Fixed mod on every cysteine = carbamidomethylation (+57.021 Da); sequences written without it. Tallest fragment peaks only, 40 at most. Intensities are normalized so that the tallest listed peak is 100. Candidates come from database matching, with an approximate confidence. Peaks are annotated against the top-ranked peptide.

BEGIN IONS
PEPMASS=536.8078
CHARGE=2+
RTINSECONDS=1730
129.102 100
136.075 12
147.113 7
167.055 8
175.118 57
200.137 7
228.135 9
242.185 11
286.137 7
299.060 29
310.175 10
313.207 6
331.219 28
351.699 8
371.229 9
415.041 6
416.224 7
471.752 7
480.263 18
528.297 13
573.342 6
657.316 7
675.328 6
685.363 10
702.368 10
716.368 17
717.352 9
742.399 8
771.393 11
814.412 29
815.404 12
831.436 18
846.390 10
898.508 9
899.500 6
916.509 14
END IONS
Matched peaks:
y1 175.118
b2 242.185
y2-H2O 313.207
y2 331.219
y5(2+) 351.699
b3 371.229
y6(2+) 416.224
y7-NH3(2+) 471.752
y7(2+) 480.263
prec-NH3(2+) 528.297
y4 573.342
y5-NH3 685.363
b6 742.399
y6-NH3 814.412
y6 831.436
b7 898.508
ID: LKEEIERR (0.85)
Molecular formula: C45H81N15O15 | Intensity explained: 45% | Backbone bonds with an ion: 6 of 7 | Precursor neutral mass: 1071.601 Da

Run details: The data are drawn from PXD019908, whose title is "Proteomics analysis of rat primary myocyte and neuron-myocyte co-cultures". The sample was prepared from Rattus norvegicus. The study asks how sympathetic neurons affect cardiomyocyte network dynamics and conduction, using neonatal rat cardiomyocyte monocultures and sympathetic stellate neuron–cardiomyocyte co-cultures. Label-free proteomics compared co-cultures with myocyte monocultures. Only the co-culture runs are in this set. Proteins were subjected to digestion with trypsin. Spectra were acquired on Q Exactive.